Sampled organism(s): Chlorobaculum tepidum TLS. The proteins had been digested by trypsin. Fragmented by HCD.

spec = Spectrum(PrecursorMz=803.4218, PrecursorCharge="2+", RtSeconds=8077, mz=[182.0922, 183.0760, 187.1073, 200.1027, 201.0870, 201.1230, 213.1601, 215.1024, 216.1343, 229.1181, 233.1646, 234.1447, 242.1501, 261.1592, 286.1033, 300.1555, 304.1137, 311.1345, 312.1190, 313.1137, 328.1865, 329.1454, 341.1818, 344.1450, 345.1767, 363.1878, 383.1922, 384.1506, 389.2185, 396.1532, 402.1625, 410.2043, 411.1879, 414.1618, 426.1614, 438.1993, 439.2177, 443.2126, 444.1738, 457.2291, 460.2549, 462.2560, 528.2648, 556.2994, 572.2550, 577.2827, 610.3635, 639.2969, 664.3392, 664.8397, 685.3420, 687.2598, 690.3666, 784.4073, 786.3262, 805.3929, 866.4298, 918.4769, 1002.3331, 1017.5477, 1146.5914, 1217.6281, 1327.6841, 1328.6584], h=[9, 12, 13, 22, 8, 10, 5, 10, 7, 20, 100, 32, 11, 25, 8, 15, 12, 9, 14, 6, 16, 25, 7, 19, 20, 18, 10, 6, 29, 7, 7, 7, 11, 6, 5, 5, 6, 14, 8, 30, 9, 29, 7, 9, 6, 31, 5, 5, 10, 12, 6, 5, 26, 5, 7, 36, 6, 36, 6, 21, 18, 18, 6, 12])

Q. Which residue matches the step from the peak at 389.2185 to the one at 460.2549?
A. The residue mass of alanine (A) is 71.0371, which matches the gap of 71.0364.

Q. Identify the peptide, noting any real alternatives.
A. FIQAEVLDIDVESK
Certainty: near certain
Not ruled out: -

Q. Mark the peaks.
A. 183.0760 internal AE-H2O, 187.1073 internal DV-CO, 200.1027 internal QA, 201.0870 internal AE, 201.1230 internal EV-CO, 213.1601 internal VL, 215.1024 internal DV, 216.1343 y2-H2O, 229.1181 internal EV, 233.1646 a2, 234.1447 y2, 242.1501 internal IQ, 261.1592 b2, 300.1555 internal AEV, 311.1345 internal QAE-H2O, 328.1865 internal VLD, 329.1454 internal QAE, 344.1450 internal DID, 345.1767 y3-H2O, 363.1878 y3, 389.2185 b3, 443.2126 internal DIDV, 457.2291 internal EVLD, 460.2549 b4, 462.2560 y4, 577.2827 y5, 664.3392 y12-H2O++, 664.8397 y12-H2O++ 13C, 690.3666 y6, 805.3929 y7, 918.4769 y8, 1017.5477 y9, 1146.5914 y10, 1217.6281 y11, 1327.6841 y12-H2O, 1328.6584 y12-NH3